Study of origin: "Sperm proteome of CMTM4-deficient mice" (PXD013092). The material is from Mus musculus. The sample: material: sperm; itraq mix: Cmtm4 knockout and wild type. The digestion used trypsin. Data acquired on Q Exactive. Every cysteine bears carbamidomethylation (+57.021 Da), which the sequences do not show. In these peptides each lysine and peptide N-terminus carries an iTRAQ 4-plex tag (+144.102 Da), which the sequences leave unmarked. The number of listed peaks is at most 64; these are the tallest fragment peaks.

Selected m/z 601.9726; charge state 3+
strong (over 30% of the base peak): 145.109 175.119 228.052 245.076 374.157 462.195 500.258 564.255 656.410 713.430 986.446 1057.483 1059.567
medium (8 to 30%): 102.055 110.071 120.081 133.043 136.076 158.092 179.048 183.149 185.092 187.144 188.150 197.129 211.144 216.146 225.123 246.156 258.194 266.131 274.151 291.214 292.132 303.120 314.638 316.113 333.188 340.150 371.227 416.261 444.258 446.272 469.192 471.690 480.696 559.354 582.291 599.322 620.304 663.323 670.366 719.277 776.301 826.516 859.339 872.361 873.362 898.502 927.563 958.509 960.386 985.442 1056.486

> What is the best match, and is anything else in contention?
N[Deamidated]DSPCGTTIGPILASR
ID confidence: 0.98

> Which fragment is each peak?
713.430,y7
175.119,y1
656.410,y6
145.109,cleaved tag
462.195,b3
446.272,y4
960.386,b8-H2O
826.516,y8
719.277,b5
776.301,b6
333.188,y3
927.563,y9
859.339,b7-H2O
158.092,y1-NH3
559.354,y5
133.043,imm(C(cam))

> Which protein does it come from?
Aspartyl aminopeptidase (Dnpep, Q9Z2W0), residues 407 to 422 (not unique: other genes encoding it, 1).